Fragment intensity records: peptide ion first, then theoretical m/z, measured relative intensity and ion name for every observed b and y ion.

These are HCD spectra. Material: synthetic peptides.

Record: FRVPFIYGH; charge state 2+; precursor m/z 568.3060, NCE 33
-----
(156.077 100) [y1]
(213.098 54) [y2]
(245.126 4) [y4 2+]
(304.177 9) [b2]
(376.162 21) [y3]
(403.245 6) [b3]
(489.246 3) [y4]
(647.366 19) [b5]
(733.367 4) [y6]
(760.450 35) [b6]
(832.435 2) [y7]
(923.514 23) [b7]
(980.535 49) [b8]
-----

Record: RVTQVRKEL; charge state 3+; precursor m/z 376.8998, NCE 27
-----
(132.102 29) [y1]
(256.177 10) [b2]
(357.224 16) [b3]
(370.730 16) [b6 2+]
(434.777 81) [b7 2+]
(486.795 3) [y8 2+]
(499.299 100) [b8 2+]
(545.341 10) [y4]
(644.409 10) [y5]
(873.515 3) [y7]
-----

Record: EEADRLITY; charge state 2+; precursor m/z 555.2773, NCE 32
-----
(182.081 91) [y1]
(259.092 11) [b2]
(283.129 100) [y2]
(357.674 2) [b6 2+]
(601.258 12) [b5]
(665.398 7) [y5]
(714.342 23) [b6]
(780.425 14) [y6]
(827.426 50) [b7]
(851.462 59) [y7]
(928.473 15) [b8]
(980.505 6) [y8]
-----

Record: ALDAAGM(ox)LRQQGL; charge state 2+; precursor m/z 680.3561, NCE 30
-----
(185.128 38) [b2]
(189.123 10) [y2]
(300.155 91) [b3]
(317.182 5) [y3]
(371.193 34) [b4]
(442.230 12) [b5]
(459.745 6) [y8 2+]
(495.263 5) [y9 2+]
(530.782 7) [y10 2+]
(586.298 4) [b11 2+]
(601.342 38) [y5]
(646.286 6) [b7]
(714.426 23) [y6]
(861.461 13) [y7]
(915.472 13) [b9]
(918.483 100) [y8]
(989.520 61) [y9]
(1043.530 13) [b10]
(1060.557 26) [y10]
(1175.584 43) [y11]
-----

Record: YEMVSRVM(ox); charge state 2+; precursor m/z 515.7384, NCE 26
-----
(166.053 5) [y1]
(265.122 57) [y2]
(293.113 77) [b2]
(369.685 6) [y6 2+]
(421.223 4) [y3]
(424.154 16) [b3]
(434.207 1) [y7 2+]
(508.255 41) [y4]
(523.222 3) [b4]
(607.323 37) [y5]
(738.364 100) [y6]
(766.355 3) [b6]
(865.424 3) [b7]
(867.406 13) [y7]
-----

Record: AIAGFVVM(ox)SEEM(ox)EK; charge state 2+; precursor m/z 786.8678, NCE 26
-----
(147.113 5) [y1]
(185.128 32) [b2]
(256.166 13) [b3]
(313.187 14) [b4]
(423.191 8) [y3]
(460.255 22) [b5]
(507.710 8) [y8 2+]
(552.233 11) [y4]
(557.244 6) [y9 2+]
(559.324 22) [b6]
(630.778 7) [y10 2+]
(658.392 9) [b7]
(659.289 8) [y11 2+]
(681.276 8) [y5]
(694.807 27) [y12 2+]
(751.349 2) [y13 2+]
(768.308 36) [y6]
(805.428 4) [b8]
(915.343 63) [y7]
(1014.412 100) [y8]
(1113.480 57) [y9]
(1260.549 14) [y10]
(1317.570 23) [y11]
(1388.607 23) [y12]
-----

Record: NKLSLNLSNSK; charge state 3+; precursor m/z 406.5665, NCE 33
-----
(147.113 22) [y1]
(234.145 45) [y2]
(243.145 15) [b2]
(274.656 2) [y5 2+]
(348.188 38) [y3]
(356.229 15) [b3]
(435.220 100) [y4]
(443.261 50) [b4]
(548.304 39) [y5]
(552.325 2) [y10 2+]
(556.345 17) [b5]
(662.347 20) [y6]
(670.388 10) [b6]
(862.463 2) [y8]
-----

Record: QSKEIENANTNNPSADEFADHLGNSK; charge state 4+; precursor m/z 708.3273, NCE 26
-----
(147.113 1) [y1]
(216.098 6) [b2]
(234.145 2) [y2]
(328.180 3) [y6 2+]
(348.188 1) [y3]
(405.209 6) [y4]
(415.206 4) [b7 2+]
(421.212 1) [y8 2+]
(450.725 6) [b8 2+]
(473.235 1) [b4]
(494.746 3) [y9 2+]
(496.564 14) [y14 3+]
(507.746 3) [b9 2+]
(518.293 3) [y5]
(534.578 2) [y15 3+]
(558.270 5) [b10 2+]
(559.267 4) [y10 2+]
(586.320 3) [b5]
(606.275 4) [y17 3+]
(615.291 1) [b11 2+]
(616.781 4) [y11 2+]
(644.289 1) [y18 3+]
(652.299 8) [y12 2+]
(655.352 5) [y6]
(672.313 5) [b12 2+]
(695.815 32) [y13 2+]
(715.362 4) [b6]
(744.342 100) [y14 2+]
(770.379 3) [y7]
(801.363 25) [y15 2+]
(829.405 3) [b7]
(841.416 4) [y8]
(858.385 17) [y16 2+]
(866.388 2) [b24 3+]
(900.442 5) [b8]
(901.414 2) [y25 3+]
(908.908 9) [y17 2+]
(965.930 10) [y18 2+]
(988.485 4) [y9]
(1001.448 1) [y19 2+]
(1014.485 4) [b9]
(1058.470 1) [y20 2+]
(1115.533 1) [b10]
(1117.527 3) [y10]
(1229.576 2) [b11]
(1232.554 2) [y11]
(1303.591 2) [y12]
(1487.676 3) [y14]
-----

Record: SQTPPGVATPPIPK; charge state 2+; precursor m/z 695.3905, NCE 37
-----
(147.113 13) [y1]
(216.098 50) [b2]
(244.166 100) [y2]
(317.146 13) [b3]
(454.302 4) [y4]
(488.795 13) [y10 2+]
(537.321 38) [y11 2+]
(551.355 80) [y5]
(652.403 11) [y6]
(723.440 11) [y7]
(822.508 4) [y8]
(839.426 3) [b9]
(879.530 13) [y9]
(976.583 37) [y10]
(1073.635 29) [y11]
(1174.683 5) [y12]
-----

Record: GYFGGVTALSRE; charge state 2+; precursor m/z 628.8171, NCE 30
-----
(148.060 10) [y1]
(221.092 26) [b2]
(304.162 4) [y2]
(338.685 2) [y6 2+]
(368.160 7) [b3]
(391.194 17) [y3]
(425.182 4) [b4]
(445.241 1) [y9 2+]
(482.203 6) [b5]
(504.278 20) [y4]
(518.775 7) [y10 2+]
(575.315 32) [y5]
(581.272 4) [b6]
(676.362 100) [y6]
(682.320 1) [b7]
(753.357 1) [b8]
(775.431 18) [y7]
(832.452 36) [y8]
(889.474 94) [y9]
(1036.542 28) [y10]
-----

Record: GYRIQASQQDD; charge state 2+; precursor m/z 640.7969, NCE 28
-----
(134.045 18) [y1]
(249.072 46) [y2]
(377.130 41) [y3]
(377.193 26) [b3]
(388.706 15) [b7 2+]
(452.735 17) [b8 2+]
(490.277 19) [b4]
(516.765 17) [b9 2+]
(574.278 19) [b10 2+]
(612.286 11) [y10 2+]
(618.336 83) [b5]
(663.258 13) [y6]
(689.373 81) [b6]
(776.405 55) [b7]
(904.464 100) [b8]
(1032.522 32) [b9]
-----

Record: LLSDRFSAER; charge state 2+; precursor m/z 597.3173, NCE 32
-----
(175.119 81) [y1]
(227.175 29) [b2]
(314.207 5) [b3]
(375.199 5) [y3]
(383.204 100) [y6 2+]
(429.234 3) [b4]
(440.717 7) [y7 2+]
(462.231 10) [y4]
(510.261 3) [b9 2+]
(540.775 14) [y9 2+]
(585.336 11) [b5]
(609.299 22) [y5]
(732.404 2) [b6]
(819.436 4) [b7]
(890.473 10) [b8]
(1019.516 50) [b9]
-----

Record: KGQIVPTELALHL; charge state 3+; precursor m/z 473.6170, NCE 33
-----
(132.102 6) [y1]
(186.124 5) [b2]
(191.626 7) [y3 2+]
(227.145 1) [y4 2+]
(263.671 7) [b5 2+]
(269.161 100) [y2]
(283.687 4) [y5 2+]
(312.197 2) [b6 2+]
(314.182 19) [b3]
(382.245 27) [y3]
(427.266 90) [b4]
(447.258 21) [y8 2+]
(453.282 31) [y4]
(526.335 62) [b5]
(566.366 18) [y5]
(695.409 9) [y6]
(724.435 4) [b7]
(796.456 8) [y7]
(853.478 7) [b8]
(893.509 11) [y8]
-----